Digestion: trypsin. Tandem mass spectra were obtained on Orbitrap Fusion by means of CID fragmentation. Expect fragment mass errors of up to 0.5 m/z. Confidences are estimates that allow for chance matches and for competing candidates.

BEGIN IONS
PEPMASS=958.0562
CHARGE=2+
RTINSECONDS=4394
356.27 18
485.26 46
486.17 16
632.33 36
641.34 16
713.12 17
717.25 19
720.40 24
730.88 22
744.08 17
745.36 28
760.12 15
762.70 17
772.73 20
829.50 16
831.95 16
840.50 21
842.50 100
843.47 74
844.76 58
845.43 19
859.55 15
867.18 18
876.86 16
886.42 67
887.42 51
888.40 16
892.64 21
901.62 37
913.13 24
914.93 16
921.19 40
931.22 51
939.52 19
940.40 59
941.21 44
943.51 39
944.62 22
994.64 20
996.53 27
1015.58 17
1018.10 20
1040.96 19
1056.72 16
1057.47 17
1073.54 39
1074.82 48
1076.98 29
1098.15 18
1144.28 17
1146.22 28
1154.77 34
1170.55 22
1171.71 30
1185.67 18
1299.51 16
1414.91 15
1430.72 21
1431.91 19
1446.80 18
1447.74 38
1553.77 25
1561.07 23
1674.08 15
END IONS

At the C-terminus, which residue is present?
Arginine, written R.

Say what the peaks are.
485.26: y_4, 632.33: y_5 +F, 842.50: y_7 +PL, 943.51: y_8 +T, 1056.72: y_9 +L, 1446.80: y_12 +FEN, 356.27: b_3 +NKI, 859.55: b_7, 1073.54: b_9 +LT, 1430.72: b_12 +PLF, 641.34: y_11-H2O^2, 745.36: b_6 or y_6, 1170.55: y_10 or b_10, 486.17: y_4+i, 944.62: y_8+i, 1431.91: b_12+i

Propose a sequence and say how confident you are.
NKILFENLTPLFPNVR
Assignment confidence: firm

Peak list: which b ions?
b3, b7, b9 and b12.

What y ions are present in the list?
y4, y5, y7, y8, y9 and y12.

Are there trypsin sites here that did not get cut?
n = 1; after K2.

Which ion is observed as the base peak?
m/z: 842.50 | Ion: y_7 | Description: the last 7 residues (PLFPNVR), charge 1+